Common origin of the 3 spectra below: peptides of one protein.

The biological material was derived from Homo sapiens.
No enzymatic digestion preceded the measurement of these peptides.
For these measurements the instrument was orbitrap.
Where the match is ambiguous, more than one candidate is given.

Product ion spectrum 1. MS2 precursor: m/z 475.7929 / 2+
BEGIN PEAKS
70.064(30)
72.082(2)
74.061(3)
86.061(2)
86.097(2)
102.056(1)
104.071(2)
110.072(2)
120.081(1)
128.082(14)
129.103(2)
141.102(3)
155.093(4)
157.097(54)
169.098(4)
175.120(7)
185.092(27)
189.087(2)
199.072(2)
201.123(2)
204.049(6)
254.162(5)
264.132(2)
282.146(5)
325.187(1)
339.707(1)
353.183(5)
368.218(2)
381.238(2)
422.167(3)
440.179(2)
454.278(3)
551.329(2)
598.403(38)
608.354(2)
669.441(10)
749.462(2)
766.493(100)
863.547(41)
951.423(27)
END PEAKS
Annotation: {"y1+": 175.12, "y5+": 598.40, "y6+": 669.44, "y7+": 766.49, "y8+": 863.55, "b2+": 185.09, "b3+": 282.15, "b4+": 353.18, "y7-NH3+": 749.46, "b3-H2O+": 264.13, "a2+": 157.10, "a4+": 325.19, "int PA-CO": 141.10, "int PA": 169.10, "imm(P)": 70.06, "imm(V)": 72.08}
Ranked matches:
1) SPPAPVVKR: 99%

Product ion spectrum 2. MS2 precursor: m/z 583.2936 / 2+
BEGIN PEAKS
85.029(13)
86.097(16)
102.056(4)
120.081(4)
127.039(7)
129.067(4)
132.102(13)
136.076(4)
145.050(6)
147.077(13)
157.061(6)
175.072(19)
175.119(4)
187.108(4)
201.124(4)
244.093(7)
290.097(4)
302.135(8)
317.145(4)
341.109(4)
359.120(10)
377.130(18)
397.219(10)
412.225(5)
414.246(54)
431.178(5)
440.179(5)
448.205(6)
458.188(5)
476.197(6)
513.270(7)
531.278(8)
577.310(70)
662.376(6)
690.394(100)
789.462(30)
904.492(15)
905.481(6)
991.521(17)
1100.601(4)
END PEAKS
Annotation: {"y4+": 414.25, "y5+": 577.31, "y6+": 690.39, "y7+": 789.46, "y8+": 904.49, "y9+": 991.52, "b2+": 175.07, "b4+": 377.13, "b5+": 476.20, "y4-NH3+": 397.22, "b2-H2O+": 157.06, "b3-H2O+": 244.09, "b4-H2O+": 359.12, "b5-H2O+": 458.19, "a2+": 147.08, "a5+": 448.21, "int SSD": 290.10, "int SDV": 302.14, "imm(L/I)": 86.10, "imm(Y)": 136.08}
Ranked matches:
1) SSSDVLYPRAA: 90%

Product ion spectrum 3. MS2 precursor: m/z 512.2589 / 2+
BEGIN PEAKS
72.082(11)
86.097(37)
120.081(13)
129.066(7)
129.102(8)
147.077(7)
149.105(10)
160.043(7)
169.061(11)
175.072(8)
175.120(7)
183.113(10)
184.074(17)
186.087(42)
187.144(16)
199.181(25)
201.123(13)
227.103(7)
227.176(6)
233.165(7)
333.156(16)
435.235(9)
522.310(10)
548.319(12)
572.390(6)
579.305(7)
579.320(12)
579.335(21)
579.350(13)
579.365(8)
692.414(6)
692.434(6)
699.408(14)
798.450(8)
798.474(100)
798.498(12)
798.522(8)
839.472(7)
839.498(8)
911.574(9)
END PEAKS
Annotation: {"y1+": 175.12, "y3+": 435.24, "y4+": 548.32, "b2+": 175.07, "a2+": 147.08, "imm(V)": 72.08, "imm(L/I)": 86.10}
Ranked matches:
1) SSSDVLYPR: 98%

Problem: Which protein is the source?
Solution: Transcription factor SOX-13 (SOX13, Q9UN79).

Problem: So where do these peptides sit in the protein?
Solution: SPPAPVVKR (268-276), SSSDVLYPR (540-548), SSSDVLYPRAA (540-550).

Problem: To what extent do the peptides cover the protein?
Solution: They account for 20 of the protein's 622 residues (3%).